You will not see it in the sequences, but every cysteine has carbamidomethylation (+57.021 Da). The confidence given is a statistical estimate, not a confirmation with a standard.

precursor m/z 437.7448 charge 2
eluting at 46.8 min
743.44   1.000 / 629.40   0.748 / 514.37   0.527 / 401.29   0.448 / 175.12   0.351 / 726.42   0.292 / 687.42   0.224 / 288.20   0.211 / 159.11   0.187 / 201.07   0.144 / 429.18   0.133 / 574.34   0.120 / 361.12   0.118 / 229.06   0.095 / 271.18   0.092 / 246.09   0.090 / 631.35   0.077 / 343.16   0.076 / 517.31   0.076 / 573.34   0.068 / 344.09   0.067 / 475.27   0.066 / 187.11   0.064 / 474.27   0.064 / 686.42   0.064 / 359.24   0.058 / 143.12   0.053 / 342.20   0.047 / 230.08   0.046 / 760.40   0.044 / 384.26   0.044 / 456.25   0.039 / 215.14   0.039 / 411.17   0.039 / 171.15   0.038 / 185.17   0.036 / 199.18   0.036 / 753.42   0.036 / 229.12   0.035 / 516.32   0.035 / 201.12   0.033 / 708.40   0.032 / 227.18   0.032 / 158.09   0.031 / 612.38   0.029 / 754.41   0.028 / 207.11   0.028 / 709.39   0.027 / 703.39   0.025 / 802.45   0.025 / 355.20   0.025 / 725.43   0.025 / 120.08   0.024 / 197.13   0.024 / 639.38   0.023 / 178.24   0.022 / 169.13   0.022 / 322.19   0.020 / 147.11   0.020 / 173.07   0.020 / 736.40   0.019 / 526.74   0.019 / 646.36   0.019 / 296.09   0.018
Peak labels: {"y1": 175.12, "y2": 288.20, "y3": 401.29, "y4": 514.37, "y5": 629.40, "y6": 743.44, "b2": 246.09, "b3": 361.12, "y1-NH3": 158.09, "y2-NH3": 271.18, "y3-NH3": 384.26, "y5-NH3": 612.38, "y6-H2O": 725.43, "y6-NH3": 726.42, "b2-NH3": 229.06, "b3-NH3": 344.09, "internal-LL-CO": 199.18, "internal-DL-CO": 201.12, "internal-LL": 227.18, "internal-DL": 229.12, "internal-ND": 230.08, "internal-DLL": 342.20, "internal-NDL": 343.16, "internal-NDLL": 456.25}
Interpretation: MNDLLIR (prob. 99%)
Chemical formula: C37H67N11O11S; Precursor error: +0.9 ppm; Share of listed intensity explained: 68%; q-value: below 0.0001

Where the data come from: The sample was sourced from Moorella thermoacetica ATCC 39073. Conditions of this sample: strain: ATCC 39073. Enzyme: trypsin. Fragmentation by HCD; spectra measured on Orbitrap Fusion Lumos.